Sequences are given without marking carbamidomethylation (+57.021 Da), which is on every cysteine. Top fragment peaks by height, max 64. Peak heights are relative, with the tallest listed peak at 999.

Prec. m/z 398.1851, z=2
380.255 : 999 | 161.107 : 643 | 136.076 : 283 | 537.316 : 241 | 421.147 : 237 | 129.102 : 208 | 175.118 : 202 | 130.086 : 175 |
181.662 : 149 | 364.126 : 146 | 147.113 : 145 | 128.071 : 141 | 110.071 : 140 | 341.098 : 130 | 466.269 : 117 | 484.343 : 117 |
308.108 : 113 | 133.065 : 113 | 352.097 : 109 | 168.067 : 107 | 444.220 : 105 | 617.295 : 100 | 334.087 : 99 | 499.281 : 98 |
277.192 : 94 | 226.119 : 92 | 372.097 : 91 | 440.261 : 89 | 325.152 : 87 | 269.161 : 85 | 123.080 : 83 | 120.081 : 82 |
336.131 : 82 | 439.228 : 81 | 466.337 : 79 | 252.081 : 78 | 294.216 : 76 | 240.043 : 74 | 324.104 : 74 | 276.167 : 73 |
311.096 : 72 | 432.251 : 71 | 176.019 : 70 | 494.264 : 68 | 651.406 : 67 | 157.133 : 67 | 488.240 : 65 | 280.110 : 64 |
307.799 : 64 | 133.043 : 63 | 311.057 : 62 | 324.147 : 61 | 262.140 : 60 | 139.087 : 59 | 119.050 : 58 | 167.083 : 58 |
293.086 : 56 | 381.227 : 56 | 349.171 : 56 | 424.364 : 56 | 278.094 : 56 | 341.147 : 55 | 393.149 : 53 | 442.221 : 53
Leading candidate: (pyro)-QDHGLDK [0.90]
Formula: C33H50N10O13
Calculated mass: 794.3559 Da
Mass error: -0.3 ppm
Matched intensity: 15%
Bonds covered: 4 of 6
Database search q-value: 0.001
From protein: Glutamate synthase [NADPH] large chain (gltB, P96218)
Residues the ladder does not order: Q1-H3
Peak assignments:
380.255 : 999 = unassigned | 161.107 : 643 = unassigned | 136.076 : 283 = unassigned | 537.316 : 241 = unassigned | 421.147 : 237 = b4 | 129.102 : 208 = y1-H2O | 175.118 : 202 = unassigned | 130.086 : 175 = y1-NH3 |
181.662 : 149 = unassigned | 364.126 : 146 = b3 | 147.113 : 145 = y1 | 128.071 : 141 = unassigned | 110.071 : 140 = imm. H | 341.098 : 130 = unassigned | 466.269 : 117 = unassigned | 484.343 : 117 = unassigned |
308.108 : 113 = unassigned | 133.065 : 113 = unassigned | 352.097 : 109 = unassigned | 168.067 : 107 = unassigned | 444.220 : 105 = unassigned | 617.295 : 100 = unassigned | 334.087 : 99 = unassigned | 499.281 : 98 = unassigned |
277.192 : 94 = unassigned | 226.119 : 92 = unassigned | 372.097 : 91 = unassigned | 440.261 : 89 = unassigned | 325.152 : 87 = unassigned | 269.161 : 85 = unassigned | 123.080 : 83 = unassigned | 120.081 : 82 = unassigned |
336.131 : 82 = a3 | 439.228 : 81 = unassigned | 466.337 : 79 = unassigned | 252.081 : 78 = unassigned | 294.216 : 76 = unassigned | 240.043 : 74 = unassigned | 324.104 : 74 = unassigned | 276.167 : 73 = unassigned |
311.096 : 72 = unassigned | 432.251 : 71 = unassigned | 176.019 : 70 = unassigned | 494.264 : 68 = unassigned | 651.406 : 67 = unassigned | 157.133 : 67 = unassigned | 488.240 : 65 = unassigned | 280.110 : 64 = unassigned |
307.799 : 64 = unassigned | 133.043 : 63 = unassigned | 311.057 : 62 = unassigned | 324.147 : 61 = unassigned | 262.140 : 60 = y2 | 139.087 : 59 = unassigned | 119.050 : 58 = unassigned | 167.083 : 58 = unassigned |
293.086 : 56 = unassigned | 381.227 : 56 = unassigned | 349.171 : 56 = unassigned | 424.364 : 56 = unassigned | 278.094 : 56 = unassigned | 341.147 : 55 = unassigned | 393.149 : 53 = unassigned | 442.221 : 53 = unassigned

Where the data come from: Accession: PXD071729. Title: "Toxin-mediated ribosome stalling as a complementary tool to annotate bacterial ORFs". Sample from Mycobacterium tuberculosis H37Rv. The protein sample was treated with trypsin for digestion. These spectra were measured on Orbitrap Eclipse.